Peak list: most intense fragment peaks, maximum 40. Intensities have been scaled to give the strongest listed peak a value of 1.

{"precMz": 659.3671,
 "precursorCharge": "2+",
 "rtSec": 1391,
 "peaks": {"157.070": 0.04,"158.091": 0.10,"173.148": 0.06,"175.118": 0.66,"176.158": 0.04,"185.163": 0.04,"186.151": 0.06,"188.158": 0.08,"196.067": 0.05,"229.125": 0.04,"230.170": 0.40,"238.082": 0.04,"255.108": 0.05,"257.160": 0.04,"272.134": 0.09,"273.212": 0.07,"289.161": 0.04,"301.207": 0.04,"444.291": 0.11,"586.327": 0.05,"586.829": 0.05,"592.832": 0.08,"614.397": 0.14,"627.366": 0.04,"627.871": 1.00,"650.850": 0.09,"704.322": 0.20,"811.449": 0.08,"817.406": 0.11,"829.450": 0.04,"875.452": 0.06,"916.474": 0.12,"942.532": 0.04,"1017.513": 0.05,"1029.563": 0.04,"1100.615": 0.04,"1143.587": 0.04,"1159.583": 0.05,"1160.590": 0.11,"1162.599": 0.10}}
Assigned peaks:
- y1 +R, 175.118
- y2 +N, 289.161
- y5 +LVI, 614.397
- y8 +C[Carbamidomethyl]QD, 1017.513
- b1 +[TMT6plex]-A, 301.207
- b4 +C[Carbamidomethyl]QD, 704.322
- b5 +L, 817.406
- b6 +V, 916.474
- b7 +I, 1029.563
- y1-NH3, 158.091
- y2-NH3, 272.134
- a1, 273.212
- parent-NH3^2, 650.850
- tag ion, 230.170
Ranking:
* [TMT6plex]-AC[Carbamidomethyl]QDLVINR (confidence 90%)
Elemental formula: C52[13C]4H97N16[15N]O17S; Observed mass: 1316.720 Da

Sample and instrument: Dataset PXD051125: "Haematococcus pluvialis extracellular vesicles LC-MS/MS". Sample details: organism: Haematococcus pluvialis; material: extracellular vesicles from culture medium; treatment: high light (350 µmol/m2/s) and sodium acetate (45 mM) stress; extract: exosome protein extraction kit, tryptic peptides; method: TMT labelling, HPLC fractionation, LC-MS/MS. Proteolytic enzyme: trypsin.